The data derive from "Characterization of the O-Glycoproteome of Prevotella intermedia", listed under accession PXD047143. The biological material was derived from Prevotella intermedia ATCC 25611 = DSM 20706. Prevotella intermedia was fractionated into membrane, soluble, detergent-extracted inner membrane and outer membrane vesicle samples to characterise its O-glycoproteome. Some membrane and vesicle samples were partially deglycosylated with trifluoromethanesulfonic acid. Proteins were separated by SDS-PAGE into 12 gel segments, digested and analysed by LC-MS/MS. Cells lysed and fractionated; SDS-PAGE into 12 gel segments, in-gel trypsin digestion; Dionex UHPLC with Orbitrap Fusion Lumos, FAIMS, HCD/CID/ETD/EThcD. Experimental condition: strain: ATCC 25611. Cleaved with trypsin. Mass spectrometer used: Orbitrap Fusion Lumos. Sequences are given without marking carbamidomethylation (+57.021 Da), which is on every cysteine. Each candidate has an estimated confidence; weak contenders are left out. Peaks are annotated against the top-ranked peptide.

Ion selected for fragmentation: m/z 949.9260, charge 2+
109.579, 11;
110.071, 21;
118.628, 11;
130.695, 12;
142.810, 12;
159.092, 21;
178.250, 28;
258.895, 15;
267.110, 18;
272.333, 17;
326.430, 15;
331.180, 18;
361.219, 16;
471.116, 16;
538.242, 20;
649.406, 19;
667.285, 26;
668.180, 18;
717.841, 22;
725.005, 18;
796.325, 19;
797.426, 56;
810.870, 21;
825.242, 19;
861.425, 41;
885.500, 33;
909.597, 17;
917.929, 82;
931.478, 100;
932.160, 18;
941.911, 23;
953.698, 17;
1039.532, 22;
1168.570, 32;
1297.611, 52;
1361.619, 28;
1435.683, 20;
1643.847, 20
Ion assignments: 361.219: y(3); 861.425: y(7); 1361.619: y(11); 538.242: b(4); 667.285: b(5); 796.325: b(6); 797.426: y(7)-CH4SO; 1039.532: y(9)-CH4SO; 1168.570: y(10)-CH4SO; 1297.611: y(11)-CH4SO; 917.929: p-CH4SO++; 110.071: imm H; 159.092: imm W
Sequence: AE(+14.02)WHEENQPQQM(+15.99)VSR (35%)